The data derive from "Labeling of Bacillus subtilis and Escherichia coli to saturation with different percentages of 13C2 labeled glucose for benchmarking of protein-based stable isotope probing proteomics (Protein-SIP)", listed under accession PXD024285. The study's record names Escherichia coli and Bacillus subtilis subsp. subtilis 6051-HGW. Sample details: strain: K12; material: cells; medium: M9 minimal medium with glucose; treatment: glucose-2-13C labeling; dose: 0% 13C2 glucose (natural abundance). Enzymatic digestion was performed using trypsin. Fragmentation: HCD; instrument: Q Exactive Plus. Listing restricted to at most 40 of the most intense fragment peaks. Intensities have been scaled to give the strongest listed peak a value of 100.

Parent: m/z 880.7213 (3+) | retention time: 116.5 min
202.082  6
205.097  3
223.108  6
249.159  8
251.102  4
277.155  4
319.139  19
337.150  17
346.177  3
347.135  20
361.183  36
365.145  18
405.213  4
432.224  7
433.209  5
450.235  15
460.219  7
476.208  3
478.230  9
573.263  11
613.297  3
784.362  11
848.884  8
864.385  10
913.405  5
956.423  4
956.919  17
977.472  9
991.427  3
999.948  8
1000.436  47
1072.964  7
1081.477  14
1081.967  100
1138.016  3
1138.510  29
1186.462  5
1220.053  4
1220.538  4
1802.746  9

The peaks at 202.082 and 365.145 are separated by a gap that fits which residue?
With a residue mass of 163.063, tyrosine (Y) matches the gap of 163.063.

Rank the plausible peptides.
GGSYIYSSEEGFRDDIGSFPN[Deamidated]GER (99%)

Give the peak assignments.
202.082: b3; 205.097: int GF; 223.108: int SY-CO; 249.159: int YI-CO; 251.102: int SY; 277.155: int YI; 337.150: a4; 347.135: b4-H2O; 361.183: y3; 365.145: b4; 405.213: int IGSF; 450.235: a5; 460.219: b5-H2O; 476.208: y4; 478.230: b5; 573.263: y5; 784.362: y14^2+; 848.884: y15^2+; 864.385: y8; 913.405: y16^2+; 956.919: y17^2+; 977.472: y9; 991.427: y18-H2O^2+; 1000.436: y18^2+; 1072.964: y19-H2O^2+; 1081.967: y19^2+; 1138.510: y20^2+

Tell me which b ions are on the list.
b3, b4 and b5.

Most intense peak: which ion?
What appears at m/z 1081.967 is y19^2+, namely the last 19 residues (YSSEEGFRDDIGSFPNGER), charge 2+.